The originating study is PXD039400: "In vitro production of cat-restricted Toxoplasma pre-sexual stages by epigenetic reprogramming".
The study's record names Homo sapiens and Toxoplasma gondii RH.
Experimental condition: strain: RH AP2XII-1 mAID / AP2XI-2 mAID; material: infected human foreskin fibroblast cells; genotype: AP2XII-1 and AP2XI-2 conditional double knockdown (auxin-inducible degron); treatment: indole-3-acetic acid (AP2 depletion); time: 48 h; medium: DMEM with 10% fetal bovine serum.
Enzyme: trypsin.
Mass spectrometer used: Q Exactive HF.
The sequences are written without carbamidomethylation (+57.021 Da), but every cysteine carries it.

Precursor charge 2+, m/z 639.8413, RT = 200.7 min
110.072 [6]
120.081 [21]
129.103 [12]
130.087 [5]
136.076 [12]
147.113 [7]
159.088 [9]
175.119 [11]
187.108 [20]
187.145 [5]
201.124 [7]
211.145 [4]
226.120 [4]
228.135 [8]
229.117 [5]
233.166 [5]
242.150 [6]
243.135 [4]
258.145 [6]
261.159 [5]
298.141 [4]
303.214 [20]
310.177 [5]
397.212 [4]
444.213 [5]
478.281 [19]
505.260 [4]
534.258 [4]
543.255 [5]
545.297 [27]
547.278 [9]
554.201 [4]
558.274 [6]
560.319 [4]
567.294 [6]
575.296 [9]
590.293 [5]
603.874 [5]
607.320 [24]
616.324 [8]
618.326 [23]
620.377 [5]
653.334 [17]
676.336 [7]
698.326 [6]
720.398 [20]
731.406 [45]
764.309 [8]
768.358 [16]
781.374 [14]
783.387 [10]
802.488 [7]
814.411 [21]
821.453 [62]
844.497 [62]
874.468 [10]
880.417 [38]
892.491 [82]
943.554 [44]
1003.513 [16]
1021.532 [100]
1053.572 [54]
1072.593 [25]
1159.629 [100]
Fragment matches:
175.12: y1
478.28: y4
607.32: y5
821.45: y7
892.49: y8
1021.53: y9
258.15: b3
590.29: y5-NH3
1003.51: y9-H2O
783.39: b8-H2O
120.08: imm(F)
Putative peptide: SGIEATIEGVFR
Assignment confidence: almost certain
Competing matches: nothing close
Mods: none | Formula: C56H91N15O19 | Matched intensity: 31% | Bond coverage: 6 of 11 | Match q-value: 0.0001 | Taxon: Toxoplasma gondii | Order not fixed by the main ion series: S1-I3, T6-I7, G9-F11